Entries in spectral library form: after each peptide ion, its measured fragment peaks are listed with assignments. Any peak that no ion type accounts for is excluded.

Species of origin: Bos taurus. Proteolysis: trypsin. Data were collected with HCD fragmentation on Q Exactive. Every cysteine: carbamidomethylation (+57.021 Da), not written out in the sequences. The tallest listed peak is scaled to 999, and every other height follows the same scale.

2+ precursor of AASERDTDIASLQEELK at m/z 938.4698
147.113/683 "y1"
201.124/292 "internal SL"
258.109/302 "internal QE"
260.198/998 "y2"
371.230/323 "y3-H2O"
389.239/228 "y3"
518.282/331 "y4"
550.254/304 "b11-H2O^2"
646.339/306 "y5"
744.353/363 "b14^2"
759.409/240 "y13^2"
846.369/999 "b8"
917.488/545 "y8"
929.457/713 "precursor-H2O^2"
959.447/609 "b9"
1030.491/759 "b10"
1117.515/423 "b11"
1145.626/239 "y10"
1230.598/793 "b12"
1358.656/364 "b13"
1359.664/394 "b13+i"
1487.689/342 "b14"
1616.748/936 "b15"
1729.846/293 "b16"
1730.846/369 "b16+i"
ID confidence: 0.99